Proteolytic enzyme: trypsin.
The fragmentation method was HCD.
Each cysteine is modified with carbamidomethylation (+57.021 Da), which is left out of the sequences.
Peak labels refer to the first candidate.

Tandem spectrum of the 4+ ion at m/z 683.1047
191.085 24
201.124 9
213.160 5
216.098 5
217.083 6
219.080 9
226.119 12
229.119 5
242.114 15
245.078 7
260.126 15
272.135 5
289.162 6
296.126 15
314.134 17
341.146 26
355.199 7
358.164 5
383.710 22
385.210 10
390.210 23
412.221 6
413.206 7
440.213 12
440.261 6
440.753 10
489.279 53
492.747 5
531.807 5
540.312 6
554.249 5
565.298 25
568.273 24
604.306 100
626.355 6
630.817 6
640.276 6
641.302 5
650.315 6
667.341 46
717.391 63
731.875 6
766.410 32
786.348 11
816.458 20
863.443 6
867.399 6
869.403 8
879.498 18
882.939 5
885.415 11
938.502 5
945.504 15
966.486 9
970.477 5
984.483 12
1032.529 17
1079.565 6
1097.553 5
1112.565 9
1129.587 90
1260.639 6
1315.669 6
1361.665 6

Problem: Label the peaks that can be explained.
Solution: [(289.162, "y2"), (390.210, "y3"), (489.279, "y4"), (604.306, "y5"), (717.391, "y6"), (816.458, "y7"), (945.504, "y8"), (1032.529, "y9"), (1129.587, "y10"), (565.298, "y10^2+"), (630.817, "y11^2+"), (1361.665, "y12"), (219.080, "b2"), (786.348, "b7"), (885.415, "b8"), (984.483, "b9"), (272.135, "y2-17"), (1112.565, "y10-17"), (640.276, "b6-18"), (867.399, "b8-18"), (1079.565, "b10-18"), (191.085, "a2"), (201.124, "int LS"), (213.160, "int VL"), (216.098, "int TN"), (217.083, "int SE"), (226.119, "int PQ"), (229.119, "int EV"), (242.114, "int SAT-18"), (260.126, "int SAT"), (296.126, "int PSE-18"), (314.134, "int PSE"), (341.146, "int PQD"), (413.206, "int PSEV"), (440.213, "int PQDV"), (568.273, "int PQDVQ"), (667.341, "int PQDVQV")]

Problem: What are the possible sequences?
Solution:
1. SMPQDVQVVLLSATMPSEVLDVTNR, probability 0.99

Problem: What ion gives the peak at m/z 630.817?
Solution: m/z 630.817 is labelled y11^2+, which refers to the last 11 residues (MPSEVLDVTNR), charge 2+.

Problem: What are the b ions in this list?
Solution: b2, b7, b8 and b9.